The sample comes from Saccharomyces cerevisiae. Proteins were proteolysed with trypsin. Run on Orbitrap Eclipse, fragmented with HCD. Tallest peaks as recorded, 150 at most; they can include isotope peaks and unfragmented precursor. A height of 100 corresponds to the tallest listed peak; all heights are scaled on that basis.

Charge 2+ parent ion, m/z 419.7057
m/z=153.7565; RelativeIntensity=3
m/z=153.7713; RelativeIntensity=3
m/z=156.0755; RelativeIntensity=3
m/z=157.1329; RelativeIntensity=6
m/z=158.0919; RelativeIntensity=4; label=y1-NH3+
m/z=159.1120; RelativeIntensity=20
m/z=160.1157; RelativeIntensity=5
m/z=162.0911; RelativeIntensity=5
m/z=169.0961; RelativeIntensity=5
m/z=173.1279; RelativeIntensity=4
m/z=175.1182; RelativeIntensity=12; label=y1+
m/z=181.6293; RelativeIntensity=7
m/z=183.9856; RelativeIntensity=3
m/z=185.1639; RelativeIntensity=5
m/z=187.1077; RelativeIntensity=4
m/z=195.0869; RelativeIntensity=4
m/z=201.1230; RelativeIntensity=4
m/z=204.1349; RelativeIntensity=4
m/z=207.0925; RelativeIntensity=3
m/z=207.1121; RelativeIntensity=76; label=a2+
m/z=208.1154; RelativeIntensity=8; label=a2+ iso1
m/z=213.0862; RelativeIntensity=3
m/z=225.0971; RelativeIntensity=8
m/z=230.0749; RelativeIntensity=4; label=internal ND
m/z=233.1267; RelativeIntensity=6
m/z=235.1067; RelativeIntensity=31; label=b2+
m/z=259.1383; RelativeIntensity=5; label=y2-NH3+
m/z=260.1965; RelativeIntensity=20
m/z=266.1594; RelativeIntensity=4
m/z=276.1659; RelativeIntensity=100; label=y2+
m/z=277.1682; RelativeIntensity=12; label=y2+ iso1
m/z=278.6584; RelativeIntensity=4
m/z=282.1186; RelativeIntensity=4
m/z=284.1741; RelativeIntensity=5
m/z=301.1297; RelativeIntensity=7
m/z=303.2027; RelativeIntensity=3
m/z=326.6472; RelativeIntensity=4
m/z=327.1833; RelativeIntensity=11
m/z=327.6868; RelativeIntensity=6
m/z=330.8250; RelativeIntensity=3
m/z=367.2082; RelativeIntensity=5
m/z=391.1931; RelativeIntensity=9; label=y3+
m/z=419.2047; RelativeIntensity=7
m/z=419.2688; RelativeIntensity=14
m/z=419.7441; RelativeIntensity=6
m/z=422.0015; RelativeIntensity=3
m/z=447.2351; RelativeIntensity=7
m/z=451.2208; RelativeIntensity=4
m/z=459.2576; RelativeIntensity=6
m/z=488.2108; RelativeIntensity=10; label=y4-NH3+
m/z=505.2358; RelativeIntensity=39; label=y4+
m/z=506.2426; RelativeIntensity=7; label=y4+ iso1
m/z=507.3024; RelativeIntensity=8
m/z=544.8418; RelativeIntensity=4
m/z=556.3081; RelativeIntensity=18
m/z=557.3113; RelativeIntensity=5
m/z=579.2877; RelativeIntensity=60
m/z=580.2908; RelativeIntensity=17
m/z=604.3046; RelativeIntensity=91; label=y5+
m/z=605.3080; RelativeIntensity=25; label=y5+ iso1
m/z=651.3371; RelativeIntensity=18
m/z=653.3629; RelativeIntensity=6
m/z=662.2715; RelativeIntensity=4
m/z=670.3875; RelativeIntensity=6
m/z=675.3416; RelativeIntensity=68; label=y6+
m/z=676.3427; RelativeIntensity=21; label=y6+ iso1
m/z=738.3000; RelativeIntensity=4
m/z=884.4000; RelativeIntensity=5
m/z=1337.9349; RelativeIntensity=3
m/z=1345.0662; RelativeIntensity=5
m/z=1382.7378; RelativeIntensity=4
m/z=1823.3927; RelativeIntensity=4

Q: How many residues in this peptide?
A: 7 residues in total.

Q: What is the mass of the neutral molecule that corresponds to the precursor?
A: The calculation (m/z − 1.00728) × 2 returns 837.397 Da.

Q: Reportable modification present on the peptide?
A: No, there is none to report.

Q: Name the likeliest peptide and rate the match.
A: YAVNDTR
Reliability: very high, 99%

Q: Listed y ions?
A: y1, y2, y3, y4, y5 and y6.